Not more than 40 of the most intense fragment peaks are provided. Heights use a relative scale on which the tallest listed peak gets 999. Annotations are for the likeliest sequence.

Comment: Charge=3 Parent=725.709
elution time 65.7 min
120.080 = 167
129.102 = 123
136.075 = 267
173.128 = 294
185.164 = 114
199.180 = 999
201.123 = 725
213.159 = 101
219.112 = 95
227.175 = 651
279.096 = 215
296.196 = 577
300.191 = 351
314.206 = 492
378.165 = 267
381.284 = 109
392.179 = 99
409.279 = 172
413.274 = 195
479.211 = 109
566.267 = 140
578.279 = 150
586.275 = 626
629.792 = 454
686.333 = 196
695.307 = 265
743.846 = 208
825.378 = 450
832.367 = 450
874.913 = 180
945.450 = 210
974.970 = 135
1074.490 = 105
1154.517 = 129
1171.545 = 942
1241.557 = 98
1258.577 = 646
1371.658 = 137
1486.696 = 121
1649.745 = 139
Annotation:
m/z 566.27: y4
m/z 695.31: y5
m/z 832.37: y6
m/z 945.45: y7
m/z 1074.49: y8
m/z 1171.55: y9
m/z 586.28: y9++
m/z 1258.58: y10
m/z 629.79: y10++
m/z 1371.66: y11
m/z 686.33: y11++
m/z 1486.70: y12
m/z 743.85: y12++
m/z 1649.75: y13
m/z 825.38: y13++
m/z 874.91: y14++
m/z 974.97: y16++
m/z 227.18: b2
m/z 314.21: b3
m/z 1154.52: y9-NH3
m/z 1241.56: y10-NH3
m/z 296.20: b3-H2O
m/z 409.28: b4-H2O
m/z 199.18: a2
m/z 173.13: internal LS-CO
m/z 185.16: internal LV-CO
m/z 201.12: internal LS
m/z 213.16: internal LV
m/z 279.10: internal YD
m/z 300.19: internal SLV
m/z 378.17: internal VYD
m/z 392.18: internal YDI
m/z 413.27: internal LSLV
m/z 479.21: internal YDIS
m/z 136.08: immonium Y
Leading candidate: ILSLVYDISPELHENYRN - 0.99
Calculated monoisotopic mass: 2174.1008 Da; Share of listed intensity explained: 95%; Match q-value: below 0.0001; From protein: V-type proton ATPase subunit G (LOC116294531, A0A6P8HZH9); Protein positions: 99-116; Measured neutral mass: 2174.105 Da

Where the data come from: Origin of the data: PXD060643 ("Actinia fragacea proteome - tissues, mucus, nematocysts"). The material is from Actinia fragacea. Experimental condition: material: nematocysts; extract: SDT buffer protein extract, trypsin digest. Cleavage enzyme: trypsin. Which instrument? Q Exactive HF.